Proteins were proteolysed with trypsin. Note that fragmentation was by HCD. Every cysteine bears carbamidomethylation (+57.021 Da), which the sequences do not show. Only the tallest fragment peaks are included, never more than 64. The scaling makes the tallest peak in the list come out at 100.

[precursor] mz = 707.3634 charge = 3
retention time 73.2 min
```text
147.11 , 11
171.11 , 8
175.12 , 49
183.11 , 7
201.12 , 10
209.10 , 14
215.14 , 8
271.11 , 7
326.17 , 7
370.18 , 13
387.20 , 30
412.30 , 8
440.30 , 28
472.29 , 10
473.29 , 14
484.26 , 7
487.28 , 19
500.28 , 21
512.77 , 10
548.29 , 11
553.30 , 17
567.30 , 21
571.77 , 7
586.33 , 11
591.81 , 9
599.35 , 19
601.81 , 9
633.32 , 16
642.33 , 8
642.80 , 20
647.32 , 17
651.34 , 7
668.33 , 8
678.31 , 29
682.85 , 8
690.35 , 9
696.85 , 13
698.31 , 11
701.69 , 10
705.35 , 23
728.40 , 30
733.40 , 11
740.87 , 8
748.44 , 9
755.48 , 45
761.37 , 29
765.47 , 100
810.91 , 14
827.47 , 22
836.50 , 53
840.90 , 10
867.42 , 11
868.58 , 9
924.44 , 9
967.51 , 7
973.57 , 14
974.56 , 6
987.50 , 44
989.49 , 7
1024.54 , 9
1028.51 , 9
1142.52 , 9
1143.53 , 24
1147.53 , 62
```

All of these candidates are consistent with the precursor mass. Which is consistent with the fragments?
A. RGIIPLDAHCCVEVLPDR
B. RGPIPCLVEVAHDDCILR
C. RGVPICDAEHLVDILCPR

The answer is A. The counts of b and y ions that match are 21 for A, 1 for B and 2 for C.

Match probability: 99%
Peak labels: 175.12 y1 | 387.20 y3 | 500.28 y4 | 599.35 y5 | 728.40 y6 | 827.47 y7 | 987.50 y8 | 1147.53 y9 | 642.80 y10²⁺ | 678.31 y11²⁺ | 840.90 y14²⁺ | 440.30 b4 | 765.47 b7 | 836.50 b8 | 973.57 b9 | 487.28 b9²⁺ | 567.30 b10²⁺ | 647.32 b11²⁺ | 696.85 b12²⁺ | 761.37 b13²⁺ | 810.91 b14²⁺ | 370.18 y3-NH3 | 748.44 b7-NH3 | 412.30 a4 | 701.69 precursor-NH3³⁺ | 171.11 internal-GI | 209.10 internal-AH | 326.17 internal-PLD